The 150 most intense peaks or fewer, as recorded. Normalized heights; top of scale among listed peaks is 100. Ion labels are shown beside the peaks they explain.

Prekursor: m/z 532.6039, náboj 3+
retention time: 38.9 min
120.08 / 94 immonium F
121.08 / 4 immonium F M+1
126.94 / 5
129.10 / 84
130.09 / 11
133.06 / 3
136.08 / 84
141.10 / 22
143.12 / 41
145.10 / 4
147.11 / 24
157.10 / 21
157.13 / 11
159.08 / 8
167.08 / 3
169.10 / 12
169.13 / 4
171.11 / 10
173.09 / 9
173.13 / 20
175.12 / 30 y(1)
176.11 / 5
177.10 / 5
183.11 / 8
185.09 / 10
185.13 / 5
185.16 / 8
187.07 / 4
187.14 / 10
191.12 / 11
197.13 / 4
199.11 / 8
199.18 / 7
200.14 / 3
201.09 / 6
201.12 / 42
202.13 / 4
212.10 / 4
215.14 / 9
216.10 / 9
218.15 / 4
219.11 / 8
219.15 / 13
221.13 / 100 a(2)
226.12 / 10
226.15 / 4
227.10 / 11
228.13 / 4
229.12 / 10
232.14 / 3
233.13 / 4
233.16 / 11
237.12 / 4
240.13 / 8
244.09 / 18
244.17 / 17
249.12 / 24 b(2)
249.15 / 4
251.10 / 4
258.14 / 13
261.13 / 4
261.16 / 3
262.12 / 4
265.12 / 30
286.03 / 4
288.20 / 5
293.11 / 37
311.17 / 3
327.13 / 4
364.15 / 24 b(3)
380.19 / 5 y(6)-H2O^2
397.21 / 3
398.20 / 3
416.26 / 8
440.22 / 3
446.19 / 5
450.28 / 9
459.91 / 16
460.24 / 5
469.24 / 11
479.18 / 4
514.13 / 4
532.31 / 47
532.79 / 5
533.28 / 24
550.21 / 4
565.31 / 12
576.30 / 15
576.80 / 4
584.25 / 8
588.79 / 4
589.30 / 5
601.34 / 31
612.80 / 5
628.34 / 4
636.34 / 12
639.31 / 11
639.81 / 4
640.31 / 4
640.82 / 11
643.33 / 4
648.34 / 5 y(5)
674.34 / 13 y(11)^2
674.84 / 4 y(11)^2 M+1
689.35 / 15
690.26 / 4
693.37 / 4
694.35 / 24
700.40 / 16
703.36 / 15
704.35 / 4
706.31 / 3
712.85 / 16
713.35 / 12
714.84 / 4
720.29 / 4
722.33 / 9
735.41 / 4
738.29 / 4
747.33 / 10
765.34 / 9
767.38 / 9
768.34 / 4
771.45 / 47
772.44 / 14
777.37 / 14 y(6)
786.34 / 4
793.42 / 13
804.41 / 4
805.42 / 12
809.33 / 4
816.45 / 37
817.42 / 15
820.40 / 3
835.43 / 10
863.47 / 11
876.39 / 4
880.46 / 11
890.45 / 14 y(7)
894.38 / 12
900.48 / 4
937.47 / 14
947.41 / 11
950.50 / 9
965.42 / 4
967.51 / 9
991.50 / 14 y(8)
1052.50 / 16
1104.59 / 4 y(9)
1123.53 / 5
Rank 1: TFDQLTLEESKER
Estimated confidence: 99%
Other candidates: -
Molecular formula: C68H110N18O26
Precursor error: +3.8 ppm
Protein: Reticulocalbin-3 (Calu, A0A2B4SRQ0)
Position in protein: 60-72
Measured neutral mass: 1594.790 Da
Order taken from the database: T1-F2, E9-E12

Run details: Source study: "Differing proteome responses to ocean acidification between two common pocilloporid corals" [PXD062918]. Species of origin: Stylophora pistillata. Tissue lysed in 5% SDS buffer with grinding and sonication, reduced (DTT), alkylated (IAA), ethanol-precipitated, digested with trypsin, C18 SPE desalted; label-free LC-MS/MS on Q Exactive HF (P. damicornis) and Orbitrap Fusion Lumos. The sample: material: whole body tissue; treatment: seawater pCO2 ~940 ppm; time: 62 days; medium: seawater at 28 C; method: Q Exactive HF, label-free. The digestion used trypsin. The data were collected using HCD fragmentation.